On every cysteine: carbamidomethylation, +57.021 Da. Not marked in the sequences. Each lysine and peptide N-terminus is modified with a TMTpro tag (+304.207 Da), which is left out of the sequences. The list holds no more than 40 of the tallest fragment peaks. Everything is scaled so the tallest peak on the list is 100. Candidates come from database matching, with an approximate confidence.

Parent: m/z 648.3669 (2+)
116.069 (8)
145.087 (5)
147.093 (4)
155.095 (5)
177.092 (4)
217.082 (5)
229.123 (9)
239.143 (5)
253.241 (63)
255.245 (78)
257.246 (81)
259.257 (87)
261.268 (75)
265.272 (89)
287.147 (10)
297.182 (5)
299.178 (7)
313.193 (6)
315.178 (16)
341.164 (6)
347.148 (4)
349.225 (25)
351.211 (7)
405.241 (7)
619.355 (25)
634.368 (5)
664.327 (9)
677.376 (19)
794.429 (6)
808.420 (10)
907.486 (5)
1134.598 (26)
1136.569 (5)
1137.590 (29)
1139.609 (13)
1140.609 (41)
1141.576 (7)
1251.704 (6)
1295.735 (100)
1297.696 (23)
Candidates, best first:
* GVTDMVITR: 90%
Mods: only the fixed ones; Calculated monoisotopic mass: 1294.7240 Da; Precursor error: -3.6 ppm; Backbone bonds with an ion: 3 of 8; Protein match: 2-oxoglutarate and iron-dependent oxygenase domain-containing protein 3 isoform X1 (Ogfod3, A0A9J7GA71); Observed mass: 1294.719 Da
Ions assigned: 619.355 = y5, 677.376 = b4, 808.420 = b5, 907.486 = b6, 1295.735 = parent

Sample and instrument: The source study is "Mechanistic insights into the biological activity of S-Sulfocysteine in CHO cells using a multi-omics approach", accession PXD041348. The analysed material came from Cricetulus griseus. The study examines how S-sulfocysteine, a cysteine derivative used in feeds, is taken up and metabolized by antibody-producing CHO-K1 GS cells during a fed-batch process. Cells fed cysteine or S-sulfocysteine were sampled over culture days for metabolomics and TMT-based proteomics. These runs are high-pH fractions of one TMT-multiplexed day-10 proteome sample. The sample: run type: fraction series; strain: CHO-K1 GS; material: cells; extract: tryptic peptides, high pH reversed-phase fraction; fraction: fraction 3. Proteolysis was carried out with trypsin. Instrument | timsTOF Pro.